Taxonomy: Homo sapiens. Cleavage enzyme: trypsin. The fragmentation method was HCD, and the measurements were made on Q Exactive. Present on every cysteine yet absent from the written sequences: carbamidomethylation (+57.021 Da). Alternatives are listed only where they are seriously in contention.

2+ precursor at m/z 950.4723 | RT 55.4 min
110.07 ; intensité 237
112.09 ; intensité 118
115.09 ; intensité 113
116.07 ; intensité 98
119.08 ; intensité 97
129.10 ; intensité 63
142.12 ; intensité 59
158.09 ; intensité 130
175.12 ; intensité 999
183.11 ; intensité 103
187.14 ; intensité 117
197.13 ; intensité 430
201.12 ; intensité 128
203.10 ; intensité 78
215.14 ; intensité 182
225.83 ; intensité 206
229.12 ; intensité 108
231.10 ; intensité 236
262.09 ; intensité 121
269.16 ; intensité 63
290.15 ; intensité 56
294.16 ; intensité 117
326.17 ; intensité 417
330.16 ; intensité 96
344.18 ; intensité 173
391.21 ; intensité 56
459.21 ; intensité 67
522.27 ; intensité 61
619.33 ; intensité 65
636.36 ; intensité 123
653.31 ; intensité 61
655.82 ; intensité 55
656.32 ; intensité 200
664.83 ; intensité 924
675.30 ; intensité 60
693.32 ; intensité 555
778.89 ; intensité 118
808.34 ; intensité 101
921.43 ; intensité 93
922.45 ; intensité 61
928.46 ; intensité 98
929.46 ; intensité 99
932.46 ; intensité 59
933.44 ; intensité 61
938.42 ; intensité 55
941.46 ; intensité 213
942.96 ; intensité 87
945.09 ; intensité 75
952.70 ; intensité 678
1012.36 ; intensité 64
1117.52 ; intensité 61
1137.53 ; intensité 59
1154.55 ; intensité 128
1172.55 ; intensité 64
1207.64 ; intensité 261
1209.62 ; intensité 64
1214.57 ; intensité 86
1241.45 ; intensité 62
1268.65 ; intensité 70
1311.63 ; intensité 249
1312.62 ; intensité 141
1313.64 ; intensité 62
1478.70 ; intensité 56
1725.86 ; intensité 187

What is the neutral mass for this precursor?
The neutral mass is 1898.930 Da, from (m/z − 1.00728) × 2.

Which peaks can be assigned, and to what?
y1 at 175.12, y2 at 290.15, y6 at 693.32, y7 at 808.34, y8 at 921.43, y12^2+ at 664.83, y14^2+ at 778.89, b2 at 215.14, b3 at 344.18, b11 at 1207.64, y1-17 at 158.09, y6-18 at 675.30, y10-17 at 1117.52, y11-17 at 1214.57, y12-17 at 1311.63, y12-18^2+ at 655.82, y12-17^2+ at 656.32, b2-18 at 197.13, b3-18 at 326.17, a2 at 187.14, p-18^2+ at 941.46, int EV-28 at 201.12, int TE-28 at 203.10, int EV at 229.12, int TE at 231.10, int TEV at 330.16, int TEVE at 459.21, immonium R-17 at 112.09

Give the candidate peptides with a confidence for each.
1. ITEVEPPGRLDSSTQDR, probability 0.99

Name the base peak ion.
m/z 175.12 represents y1, namely the last residue (R), charge 1+.

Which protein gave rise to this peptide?
Bromodomain-containing protein 7 (BRD7, Q9NPI1), residues 501 to 517.